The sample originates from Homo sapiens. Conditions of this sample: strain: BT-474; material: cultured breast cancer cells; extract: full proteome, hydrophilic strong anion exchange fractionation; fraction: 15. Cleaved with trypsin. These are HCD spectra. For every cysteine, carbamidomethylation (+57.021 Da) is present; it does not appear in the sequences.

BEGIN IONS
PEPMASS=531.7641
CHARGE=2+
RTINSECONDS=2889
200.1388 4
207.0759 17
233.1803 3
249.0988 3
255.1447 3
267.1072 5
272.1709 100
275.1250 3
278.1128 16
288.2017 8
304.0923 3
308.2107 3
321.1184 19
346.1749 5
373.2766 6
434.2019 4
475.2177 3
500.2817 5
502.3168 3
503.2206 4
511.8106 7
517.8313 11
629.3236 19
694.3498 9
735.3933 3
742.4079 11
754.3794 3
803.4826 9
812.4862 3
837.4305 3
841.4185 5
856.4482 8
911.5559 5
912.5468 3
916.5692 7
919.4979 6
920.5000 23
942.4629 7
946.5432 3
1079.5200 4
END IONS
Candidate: (+43.01)-YNIELDPR 0.99
Formula: C46H71N13O16 | Theoretical neutral mass: 1061.5142 Da | Matched intensity: 52% | Measured neutral mass: 1061.514 Da
Annotated peaks: 207.08 -> b1, 255.14 -> y2-NH3, 272.17 -> y2, 304.09 -> b2-NH3, 321.12 -> b2, 434.20 -> b3, 500.28 -> y4, 629.32 -> y5, 742.41 -> y6, 856.45 -> y7